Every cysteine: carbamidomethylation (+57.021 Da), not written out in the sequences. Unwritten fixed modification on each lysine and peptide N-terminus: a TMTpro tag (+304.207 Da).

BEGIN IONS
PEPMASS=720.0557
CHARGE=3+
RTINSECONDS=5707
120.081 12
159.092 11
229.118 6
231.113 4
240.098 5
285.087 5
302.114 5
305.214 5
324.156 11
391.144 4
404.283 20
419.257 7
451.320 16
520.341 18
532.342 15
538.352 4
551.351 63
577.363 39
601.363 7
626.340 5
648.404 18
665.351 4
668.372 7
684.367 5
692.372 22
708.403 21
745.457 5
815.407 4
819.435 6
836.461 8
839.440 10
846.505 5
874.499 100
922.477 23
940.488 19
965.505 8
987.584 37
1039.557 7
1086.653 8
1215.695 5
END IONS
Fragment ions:
120.081 → F immonium
229.118 → int(VE)
305.214 → cleaved tag
324.156 → int(PPE)
404.283 → b1
451.320 → y1
551.351 → b2
648.404 → b3
665.351 → int(PPEIVE)
668.372 → y3
745.457 → b4
815.407 → y4
846.505 → a5
874.499 → b5
987.584 → b6
1086.653 → b7
1215.695 → b8
Likeliest peptide: VFPPEIVEQM[+15.9949]GCK
Est. probability: 99%
Formula: C84[13C]14H158N18[15N]4O27S2
Backbone bonds with an ion: 11 of 12
Source protein: Vesicle-fusing ATPase (Nsf, Q9QUL6)
Protein's organism: Rattus norvegicus
Precursor neutral mass: 2157.145 Da
Order taken from the database: G11-C12

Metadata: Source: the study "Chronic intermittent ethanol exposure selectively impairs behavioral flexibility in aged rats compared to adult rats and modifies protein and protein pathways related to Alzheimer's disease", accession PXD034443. The sample analysed here came from Rattus norvegicus. Experimental condition: material: hippocampus; time: young adult (8 weeks old at start); tmt mix: ethanol gavage and water gavage rats; fraction: 9. Peptides were produced with trypsin as the protease. The instrument used was Q Exactive HF.